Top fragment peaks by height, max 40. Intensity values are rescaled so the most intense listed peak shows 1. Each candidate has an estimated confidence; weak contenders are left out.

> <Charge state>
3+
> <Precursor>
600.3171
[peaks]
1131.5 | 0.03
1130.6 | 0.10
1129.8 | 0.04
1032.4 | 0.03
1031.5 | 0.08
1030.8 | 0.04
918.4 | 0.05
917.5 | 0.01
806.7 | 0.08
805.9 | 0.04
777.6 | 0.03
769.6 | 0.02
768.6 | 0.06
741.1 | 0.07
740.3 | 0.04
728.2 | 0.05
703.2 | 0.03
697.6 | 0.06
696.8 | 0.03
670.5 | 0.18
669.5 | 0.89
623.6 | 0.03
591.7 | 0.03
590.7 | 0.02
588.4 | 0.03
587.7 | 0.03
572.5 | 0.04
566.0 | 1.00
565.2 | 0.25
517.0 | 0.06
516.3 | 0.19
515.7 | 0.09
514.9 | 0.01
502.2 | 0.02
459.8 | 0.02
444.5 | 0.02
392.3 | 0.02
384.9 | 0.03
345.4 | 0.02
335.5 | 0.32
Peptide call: LM[+15.9949]VEDGQEIVPGAVVAR
ID confidence: secure, 99%
Not ruled out: nothing close
PTMs: oxidation on M2
Molecular formula: C77H131N21O26S
Precursor error: -0.0 ppm
Explained intensity: 73%
Bonds covered: 6 of 16
Protein match: DNA-directed RNA polymerase subunit beta' (rpoC2, B1XHW1)
Location: 853-869
Ions assigned: y7^2 335.5 | y3 345.4 | y8^2 384.9 | b9^2 516.3 | b10^2 566.0 | y6 572.5 | y7 669.5 | y7 isotope 670.5 | y8 768.6 | y8 isotope 769.6 | b15^2 777.6 | b8 918.4 | b9 1031.5 | b9 isotope 1032.4 | b10 1130.6 | b10 isotope 1131.5

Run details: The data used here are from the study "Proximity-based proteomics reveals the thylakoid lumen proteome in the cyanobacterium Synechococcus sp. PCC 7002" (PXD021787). The study covers Synechococcus sp. and Picosynechococcus sp. PCC 7002. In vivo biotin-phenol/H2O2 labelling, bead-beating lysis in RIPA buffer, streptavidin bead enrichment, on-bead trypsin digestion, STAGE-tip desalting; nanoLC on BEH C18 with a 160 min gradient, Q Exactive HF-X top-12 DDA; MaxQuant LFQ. Sample details: strain: PCC 7002; material: cells; medium: A+ medium, 37 °C, continuous light; treatment: biotin-phenol 2.5 mM 30 min then H2O2 10 mM 1 min (APEX2 labelling); extract: streptavidin enrichment of biotinylated proteins, on-bead trypsin digest. Proteolytic enzyme: trypsin. MS used: Q Exactive HF-X. The fragment scans are low resolution (about ±0.5 m/z).